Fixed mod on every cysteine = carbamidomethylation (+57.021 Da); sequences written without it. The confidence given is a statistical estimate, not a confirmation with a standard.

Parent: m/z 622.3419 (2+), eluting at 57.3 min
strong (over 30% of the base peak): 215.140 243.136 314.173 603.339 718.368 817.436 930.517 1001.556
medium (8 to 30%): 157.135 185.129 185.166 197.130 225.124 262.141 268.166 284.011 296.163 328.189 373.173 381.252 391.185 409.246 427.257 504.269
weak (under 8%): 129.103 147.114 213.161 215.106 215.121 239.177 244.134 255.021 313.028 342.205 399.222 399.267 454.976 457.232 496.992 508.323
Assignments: {"129.10": "y(1)-H2O", "147.11": "y(1)", "157.14": "int(LA-CO)", "185.13": "int(LA)", "185.17": "int(LV-CO)", "213.16": "int(LV)", "215.11": "int(VD)", "215.14": "a(2)", "225.12": "b(2)-H2O", "243.14": "b(2)", "244.13": "y(2)-H2O", "262.14": "y(2)", "296.16": "b(3)-H2O", "314.17": "b(3)", "328.19": "int(LVD)", "342.21": "int(VIE)", "373.17": "y(3)-H2O", "391.19": "y(3)", "409.25": "b(4)-H2O", "427.26": "b(4)", "457.23": "int(DVIE)", "504.27": "y(4)", "603.34": "y(5)", "718.37": "y(6)", "817.44": "y(7)", "930.52": "y(8)", "1001.56": "y(9)"}
Possible sequences: {"ELALVDVIEDK": "50%", "ELALVDVLEDK": "50%"}
Mass alone cannot separate the I and L versions.
Neutral mass: 1242.669 Da

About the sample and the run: Species of origin: Homo sapiens. MS2 fragmentation method: HCD.